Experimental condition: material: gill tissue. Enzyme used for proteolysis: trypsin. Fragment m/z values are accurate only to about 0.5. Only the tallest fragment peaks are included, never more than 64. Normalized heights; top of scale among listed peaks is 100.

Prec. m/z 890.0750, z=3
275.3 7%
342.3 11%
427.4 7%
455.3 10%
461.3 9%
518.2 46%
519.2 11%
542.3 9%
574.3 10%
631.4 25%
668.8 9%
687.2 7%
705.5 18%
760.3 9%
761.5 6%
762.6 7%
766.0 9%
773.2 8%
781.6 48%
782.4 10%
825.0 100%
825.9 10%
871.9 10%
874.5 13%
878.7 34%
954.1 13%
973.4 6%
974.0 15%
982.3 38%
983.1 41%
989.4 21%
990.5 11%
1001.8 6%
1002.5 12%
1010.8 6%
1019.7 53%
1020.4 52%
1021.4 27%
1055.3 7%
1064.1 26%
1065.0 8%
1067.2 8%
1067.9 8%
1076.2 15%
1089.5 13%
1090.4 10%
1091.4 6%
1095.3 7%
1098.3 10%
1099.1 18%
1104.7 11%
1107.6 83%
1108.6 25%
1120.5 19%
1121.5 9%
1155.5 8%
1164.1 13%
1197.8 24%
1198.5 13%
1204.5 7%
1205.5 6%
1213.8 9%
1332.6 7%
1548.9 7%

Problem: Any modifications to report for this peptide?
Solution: The answer is no.

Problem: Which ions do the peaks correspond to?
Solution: 275.3: y_2; 342.3: b_3; 455.3: b_4; 461.3: y_3; 518.2: y_4; 519.2: y_4 isotope; 542.3: b_5; 631.4: y_5; 668.8: y_11^2+; 705.5: b_6; 760.3: y_6; 766.0: b_14-H2O^2+; 781.6: y_13^2+; 825.0: y_14^2+; 874.5: y_7; 954.1: y_16^2+; 973.4: y_17-H2O^2+; 982.3: y_17^2+; 989.4: y_8; 990.5: y_8 isotope; 1002.5: b_9-H2O; 1019.7: b_18^2+; 1064.1: y_18^2+; 1076.2: b_19^2+; 1089.5: b_10-H2O; 1090.4: b_10-H2O isotope; 1095.3: b_20-H2O^2+; 1104.7: b_20^2+; 1107.6: y_19^2+ or b_10; 1120.5: y_9; 1121.5: y_9 isotope; 1155.5: y_20-NH3^2+ or y_20-H2O^2+; 1164.1: y_20^2+; 1197.8: b_21^2+; 1204.5: b_11; 1205.5: b_11 isotope; 1213.8: y_21^2+; 1332.6: b_12; 1548.9: b_14

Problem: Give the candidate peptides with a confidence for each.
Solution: IEVISYGEESPQSEMDNEIGWQK [0.99]

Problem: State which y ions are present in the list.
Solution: y2, y3, y4, y5, y6, y7, y8, y9, y11, y13, y14, y16, y17, y18, y20 and y21.

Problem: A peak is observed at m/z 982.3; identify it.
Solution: The peak at m/z 982.3 belongs to y_17^2+, i.e. the last 17 residues (GEESPQSEMDNEIGWQK), charge 2+.

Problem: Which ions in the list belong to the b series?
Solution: b3, b4, b5, b6, b11, b12, b14, b18, b19, b20 and b21.